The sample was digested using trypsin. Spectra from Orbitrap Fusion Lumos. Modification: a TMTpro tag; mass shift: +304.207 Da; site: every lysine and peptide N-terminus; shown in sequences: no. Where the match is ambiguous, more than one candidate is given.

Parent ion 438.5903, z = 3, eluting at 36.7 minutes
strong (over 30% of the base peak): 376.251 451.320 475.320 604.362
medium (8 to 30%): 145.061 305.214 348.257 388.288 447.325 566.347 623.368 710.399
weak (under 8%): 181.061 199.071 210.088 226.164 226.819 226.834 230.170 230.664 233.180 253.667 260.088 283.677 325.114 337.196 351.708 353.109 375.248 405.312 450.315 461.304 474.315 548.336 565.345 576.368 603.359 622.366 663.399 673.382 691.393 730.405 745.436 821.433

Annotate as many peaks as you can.
145.061 SG internal; 226.164 y1++; 260.088 SGD internal; 283.677 y2++; 305.214 cleaved tag; 348.257 a1; 376.251 b1; 447.325 a2; 451.320 y1; 475.320 b2; 548.336 y2-H2O; 566.347 y2; 576.368 a3; 604.362 b3; 623.368 y3; 663.399 a4; 673.382 b4-H2O; 691.393 b4; 710.399 y4; 730.405 b5-H2O; 821.433 y5-H2O

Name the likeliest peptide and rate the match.
AVESGDK
Confidence: high

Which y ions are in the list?
y1, y2, y3 and y4.

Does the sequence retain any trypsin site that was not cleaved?
No.

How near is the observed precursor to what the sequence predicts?
Compared with the calculated m/z (438.5901), the error amounts to +0.5 ppm.